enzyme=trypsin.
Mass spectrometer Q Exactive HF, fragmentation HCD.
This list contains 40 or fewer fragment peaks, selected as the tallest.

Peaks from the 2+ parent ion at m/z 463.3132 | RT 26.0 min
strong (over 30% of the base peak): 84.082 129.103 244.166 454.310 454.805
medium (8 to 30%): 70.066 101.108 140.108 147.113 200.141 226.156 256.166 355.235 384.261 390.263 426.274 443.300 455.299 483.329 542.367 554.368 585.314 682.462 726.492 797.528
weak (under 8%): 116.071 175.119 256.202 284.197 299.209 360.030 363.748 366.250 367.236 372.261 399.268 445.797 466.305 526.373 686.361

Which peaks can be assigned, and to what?
147.113 (y(1)), 244.166 (y(2)), 372.261 (y(3)), 797.528 (y(7)), 399.268 (y(7)++), 226.156 (b(2)), 455.299 (b(4)), 554.368 (b(5)), 682.462 (b(6)), 390.263 (b(7)++), 129.103 (y(1)-H2O), 355.235 (y(3)-NH3), 101.108 (a(1)), 526.373 (a(5)), 454.310 (prec-H2O++), 454.805 (prec-NH3++), 426.274 (int PKTV), 70.066 (Imm-P), 84.082 (Imm-K-NH3)

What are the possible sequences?
* KPKTVKPK (confidence 0.99)